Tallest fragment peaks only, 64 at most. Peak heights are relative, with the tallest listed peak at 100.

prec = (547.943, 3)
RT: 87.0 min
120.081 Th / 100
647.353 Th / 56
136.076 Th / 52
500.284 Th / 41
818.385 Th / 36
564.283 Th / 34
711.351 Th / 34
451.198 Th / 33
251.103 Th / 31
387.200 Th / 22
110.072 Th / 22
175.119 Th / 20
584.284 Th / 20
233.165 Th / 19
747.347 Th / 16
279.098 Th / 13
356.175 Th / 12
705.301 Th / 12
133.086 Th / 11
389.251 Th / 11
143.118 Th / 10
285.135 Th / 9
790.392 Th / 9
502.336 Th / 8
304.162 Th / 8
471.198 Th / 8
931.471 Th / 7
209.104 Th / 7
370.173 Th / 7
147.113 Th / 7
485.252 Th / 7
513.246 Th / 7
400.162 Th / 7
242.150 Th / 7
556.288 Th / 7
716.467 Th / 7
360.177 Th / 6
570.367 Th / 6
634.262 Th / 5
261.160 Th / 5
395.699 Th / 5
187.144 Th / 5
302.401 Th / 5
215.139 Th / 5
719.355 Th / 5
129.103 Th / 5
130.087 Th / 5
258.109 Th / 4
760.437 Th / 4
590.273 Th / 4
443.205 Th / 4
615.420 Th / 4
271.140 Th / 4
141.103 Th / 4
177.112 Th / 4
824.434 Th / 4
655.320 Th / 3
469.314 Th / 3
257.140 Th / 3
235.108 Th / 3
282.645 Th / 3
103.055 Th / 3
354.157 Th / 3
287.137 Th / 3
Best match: LDFHAYAIFLM[+15.9949]ER (confident)
Mods: oxidation on M11; Calculated monoisotopic mass: 1640.8021 Da; Backbone bonds with an ion: 9 of 12; Protein match: Prostacyclin synthase (PTGIS, Q16647); Order not shown by the fragments: L1-H4
Peak annotations:
110.07	Imm-H
120.08	Imm-F
136.08	Imm-Y
175.12	y1+
209.10	int. HA
233.17	int. IF-CO
235.11	int. AY
257.14	int. FH-CO
261.16	int. IF
282.65	y4++
285.14	int. FH
287.14	y2-NH3+
304.16	y2+
356.18	y5++
387.20	y3-CH4SO+
400.16	int. DFH
443.21	int. HAYA
451.20	y3+
471.20	int. DFHA
485.25	a4+
500.28	y4-CH4SO+
513.25	b4+
556.29	y9-H2O++
564.28	y4+
584.28	b5+
647.35	y5-CH4SO+
711.35	y5+
719.36	a6+
747.35	b6+
760.44	y6-CH4SO+
790.39	a7+
818.39	b7+
824.43	y6+
931.47	b8+

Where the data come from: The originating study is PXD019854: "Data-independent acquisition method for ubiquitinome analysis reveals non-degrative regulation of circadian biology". Sample: Homo sapiens. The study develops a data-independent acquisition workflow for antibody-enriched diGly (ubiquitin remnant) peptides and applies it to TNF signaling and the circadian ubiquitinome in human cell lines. Sample conditions: strain: U2OS; material: cells; treatment: MG132 (proteasome inhibitor); dose: 10 µM; time: 4 h; medium: DMEM with 10% fetal bovine serum; extract: diGly (K-ε-GG) antibody enrichment; fraction: pool P2. Protein cleavage by trypsin. Fragmentation: HCD; instrument: Q Exactive.